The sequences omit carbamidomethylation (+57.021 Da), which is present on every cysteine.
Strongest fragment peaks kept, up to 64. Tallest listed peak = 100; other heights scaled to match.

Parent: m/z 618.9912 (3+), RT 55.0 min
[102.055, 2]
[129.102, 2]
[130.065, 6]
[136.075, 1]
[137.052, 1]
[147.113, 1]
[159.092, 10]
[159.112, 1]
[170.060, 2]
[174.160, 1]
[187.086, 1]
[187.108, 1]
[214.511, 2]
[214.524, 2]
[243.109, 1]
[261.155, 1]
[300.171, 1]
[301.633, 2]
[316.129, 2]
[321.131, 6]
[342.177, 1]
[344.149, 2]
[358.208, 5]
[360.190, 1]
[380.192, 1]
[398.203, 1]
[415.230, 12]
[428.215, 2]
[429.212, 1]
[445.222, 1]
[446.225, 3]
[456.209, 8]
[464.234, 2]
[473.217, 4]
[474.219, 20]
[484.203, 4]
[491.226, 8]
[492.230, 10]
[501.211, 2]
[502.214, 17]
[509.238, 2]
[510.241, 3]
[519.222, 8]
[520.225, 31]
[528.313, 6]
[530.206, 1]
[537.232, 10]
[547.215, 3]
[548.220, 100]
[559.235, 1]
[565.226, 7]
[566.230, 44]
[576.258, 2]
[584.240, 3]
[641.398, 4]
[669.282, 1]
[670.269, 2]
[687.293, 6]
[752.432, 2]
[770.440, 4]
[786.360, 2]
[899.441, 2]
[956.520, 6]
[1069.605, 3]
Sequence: VSEENQVLWELIGPNK (very strong, 99%)
PTMs: none | Formula: C83H131N21O27 | Explained intensity: 18% | Cleavages seen: 12 of 15 | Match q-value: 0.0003 | Observed mass: 1853.952 Da | Order not fixed by the main ion series: V1-S2, E3-N5
Fragment matches:
[102.055, 2] imm E
[129.102, 2] y1-H2O
[130.065, 6] n/a
[136.075, 1] n/a
[137.052, 1] n/a
[147.113, 1] y1
[159.092, 10] imm W
[159.112, 1] a2
[170.060, 2] n/a
[174.160, 1] n/a
[187.086, 1] n/a
[187.108, 1] b2
[214.511, 2] n/a
[214.524, 2] n/a
[243.109, 1] n/a
[261.155, 1] y2
[300.171, 1] n/a
[301.633, 2] n/a
[316.129, 2] n/a
[321.131, 6] n/a
[342.177, 1] n/a
[344.149, 2] n/a
[358.208, 5] y3
[360.190, 1] n/a
[380.192, 1] n/a
[398.203, 1] y4-NH3
[415.230, 12] y4
[428.215, 2] n/a
[429.212, 1] n/a
[445.222, 1] n/a
[446.225, 3] n/a
[456.209, 8] n/a
[464.234, 2] n/a
[473.217, 4] n/a
[474.219, 20] n/a
[484.203, 4] n/a
[491.226, 8] n/a
[492.230, 10] n/a
[501.211, 2] n/a
[502.214, 17] n/a
[509.238, 2] n/a
[510.241, 3] n/a
[519.222, 8] n/a
[520.225, 31] n/a
[528.313, 6] y5
[530.206, 1] n/a
[537.232, 10] n/a
[547.215, 3] n/a
[548.220, 100] n/a
[559.235, 1] b5
[565.226, 7] n/a
[566.230, 44] n/a
[576.258, 2] n/a
[584.240, 3] n/a
[641.398, 4] y6
[669.282, 1] b6-H2O
[670.269, 2] b6-NH3
[687.293, 6] b6
[752.432, 2] y7-H2O
[770.440, 4] y7
[786.360, 2] b7
[899.441, 2] b8
[956.520, 6] y8
[1069.605, 3] y9

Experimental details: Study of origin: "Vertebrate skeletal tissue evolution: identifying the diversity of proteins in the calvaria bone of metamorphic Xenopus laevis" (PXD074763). Taxon: Xenopus laevis. Sample details: material: calvaria bone (frontoparietal); time: stage NF60 (metamorphic tadpole). enzyme=trypsin. Fragmentation was carried out by HCD, with Q Exactive HF-X as the instrument.